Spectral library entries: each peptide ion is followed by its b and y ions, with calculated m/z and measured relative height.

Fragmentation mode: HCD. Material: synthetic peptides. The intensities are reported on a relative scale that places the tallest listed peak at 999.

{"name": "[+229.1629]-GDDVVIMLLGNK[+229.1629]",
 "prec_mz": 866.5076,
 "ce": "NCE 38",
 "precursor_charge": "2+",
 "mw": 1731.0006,
 "mass_to_charge": [287.192, 376.276, 402.219, 490.319, 517.246, 547.340, 616.314, 660.424, 715.382, 773.508, 828.466, 904.549, 959.507, 1017.633, 1072.591, 1116.701, 1185.675, 1215.770, 1242.697, 1330.797, 1356.740, 1445.823],
 "rel": [50, 250, 260, 140, 999, 509, 430, 310, 569, 200, 450, 250, 370, 180, 210, 90, 90, 90, 20, 30, 10, 10],
 "annotation": ["b1", "y1", "b2", "y2", "b3", "y3", "b4", "y4", "b5", "y5", "b6", "y6", "b7", "y7", "b8", "y8", "b9", "y9", "b10", "y10", "b11", "y11"]}

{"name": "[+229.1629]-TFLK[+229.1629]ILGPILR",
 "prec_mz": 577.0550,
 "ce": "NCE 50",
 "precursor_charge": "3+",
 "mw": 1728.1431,
 "mass_to_charge": [175.119, 288.203, 331.218, 474.818, 478.286, 498.340, 531.360, 555.361, 587.902, 591.370, 616.413, 626.439, 668.445, 699.974, 781.529, 948.628, 1398.940],
 "rel": [949, 110, 420, 999, 400, 110, 509, 240, 250, 280, 320, 30, 210, 30, 130, 20, 20],
 "annotation": ["y1", "y2", "b1", "b4^2", "b2", "y4", "b5^2", "y5", "b6^2", "b3", "b7^2", "y9^2", "y6", "y10^2", "y7", "b4", "y10"]}

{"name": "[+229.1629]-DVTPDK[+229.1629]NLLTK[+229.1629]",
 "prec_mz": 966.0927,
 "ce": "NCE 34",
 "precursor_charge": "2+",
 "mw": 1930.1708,
 "mass_to_charge": [345.197, 376.276, 444.266, 477.323, 545.313, 587.900, 590.407, 614.851, 671.393, 693.940, 703.492, 727.935, 744.464, 757.393, 793.998, 817.534, 1114.651, 1174.792, 1228.694, 1289.819, 1341.778, 1386.872, 1454.862, 1487.920, 1586.988],
 "rel": [999, 529, 599, 430, 659, 480, 300, 160, 150, 350, 180, 60, 80, 500, 260, 180, 90, 360, 290, 60, 190, 450, 160, 120, 60],
 "annotation": ["b1", "y1", "b2", "y2", "b3", "y6^2", "y3", "b7^2", "b8^2", "y8^2", "y4", "b9^2", "y9^2", "b5", "y10^2", "y5", "b6", "y6", "b7", "y7", "b8", "y8", "b9", "y9", "y10"]}

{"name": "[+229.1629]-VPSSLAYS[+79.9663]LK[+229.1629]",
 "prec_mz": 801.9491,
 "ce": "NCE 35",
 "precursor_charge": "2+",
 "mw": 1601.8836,
 "mass_to_charge": [329.239, 376.276, 426.291, 489.360, 513.323, 600.355, 656.358, 713.440, 784.477, 947.540, 1274.660],
 "rel": [999, 300, 10, 150, 30, 70, 10, 70, 80, 40, 30],
 "annotation": ["b1", "y1", "b2", "y2", "b3", "b4", "y3", "b5", "b6", "b7", "y9"]}

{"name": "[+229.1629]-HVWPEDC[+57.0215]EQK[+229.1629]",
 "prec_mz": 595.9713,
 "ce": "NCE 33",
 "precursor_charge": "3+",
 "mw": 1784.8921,
 "mass_to_charge": [326.692, 367.229, 375.218, 376.276, 466.298, 504.334, 567.769, 633.377, 652.377, 793.408, 908.435, 993.499, 1037.477, 1134.530],
 "rel": [220, 400, 370, 599, 889, 519, 320, 260, 999, 260, 330, 160, 140, 150],
 "annotation": ["b3^2", "b1", "b4^2", "y1", "b2", "y2", "y7^2", "y3", "b3", "y4", "y5", "b6", "y6", "y7"]}

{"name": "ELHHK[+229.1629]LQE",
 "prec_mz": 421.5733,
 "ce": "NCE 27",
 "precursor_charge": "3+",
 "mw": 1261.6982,
 "mass_to_charge": [148.060, 276.119, 437.758, 442.264, 494.301, 510.793, 558.330, 567.335],
 "rel": [969, 242, 848, 424, 999, 999, 484, 272],
 "annotation": ["y1", "y2", "b5^2", "y5^2", "b6^2", "y6^2", "b7^2", "y7^2"]}

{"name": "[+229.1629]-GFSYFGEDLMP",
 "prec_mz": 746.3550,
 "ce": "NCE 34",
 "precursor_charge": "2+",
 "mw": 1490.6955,
 "mass_to_charge": [116.071, 247.111, 434.260, 521.292, 684.355, 831.424, 888.445, 1017.488, 1132.515, 1245.599, 1376.639],
 "rel": [340, 130, 40, 70, 380, 370, 140, 70, 999, 260, 80],
 "annotation": ["y1", "y2", "b2", "b3", "b4", "b5", "b6", "b7", "b8", "b9", "b10"]}

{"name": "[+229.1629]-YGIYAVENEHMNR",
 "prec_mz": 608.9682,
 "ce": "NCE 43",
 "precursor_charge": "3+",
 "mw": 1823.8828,
 "mass_to_charge": [175.119, 279.134, 289.162, 393.234, 420.202, 450.255, 557.261, 563.339, 686.304, 726.402, 797.440, 800.347, 896.508, 929.389, 1025.551, 1028.458, 1099.495, 1139.593],
 "rel": [270, 80, 110, 130, 230, 559, 270, 999, 90, 789, 460, 180, 60, 140, 30, 50, 20, 20],
 "annotation": ["y1", "y4^2", "y2", "b1", "y3", "b2", "y4", "b3", "y5", "b4", "b5", "y6", "b6", "y7", "b7", "y8", "y9", "b8"]}

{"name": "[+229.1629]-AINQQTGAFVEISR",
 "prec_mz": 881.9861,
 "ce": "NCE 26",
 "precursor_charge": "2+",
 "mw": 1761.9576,
 "mass_to_charge": [175.119, 262.151, 301.207, 375.235, 414.291, 504.278, 528.334, 603.346, 656.393, 750.414, 784.451, 821.452, 878.473, 885.499, 942.521, 979.521, 1013.558, 1107.579, 1160.626, 1235.638, 1259.695, 1349.681, 1388.737, 1462.765, 1501.821, 1588.853],
 "rel": [461, 230, 922, 692, 999, 230, 461, 154, 384, 154, 461, 77, 307, 307, 154, 461, 384, 307, 230, 230, 230, 692, 461, 461, 154, 154],
 "annotation": ["y1", "y2", "b1", "y3", "b2", "y4", "b3", "y5", "b4", "y6", "b5", "y7", "y8", "b6", "b7", "y9", "b8", "y10", "b9", "y11", "b10", "y12", "b11", "y13", "b12", "b13"]}

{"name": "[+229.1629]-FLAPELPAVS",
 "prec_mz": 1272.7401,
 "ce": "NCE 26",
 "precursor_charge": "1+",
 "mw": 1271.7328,
 "mass_to_charge": [373.208, 377.239, 490.323, 561.360, 658.413, 712.388, 783.425, 787.455, 900.539, 1068.629, 1167.698],
 "rel": [90, 50, 120, 579, 30, 140, 50, 320, 999, 170, 480],
 "annotation": ["y4", "b1", "b2", "b3", "b4", "y7", "y8", "b5", "b6", "b8", "b9"]}

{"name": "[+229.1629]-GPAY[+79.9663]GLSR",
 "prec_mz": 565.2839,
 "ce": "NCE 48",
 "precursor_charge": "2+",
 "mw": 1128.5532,
 "mass_to_charge": [175.119, 262.151, 287.192, 375.235, 384.244, 422.192, 432.257, 455.282, 698.311, 746.323, 755.333, 843.376, 868.417],
 "rel": [999, 320, 480, 70, 70, 20, 140, 719, 310, 50, 380, 100, 40],
 "annotation": ["y1", "y2", "b1", "y3", "b2", "y7^2", "y4", "b3", "b4", "y6", "b5", "y7", "b6"]}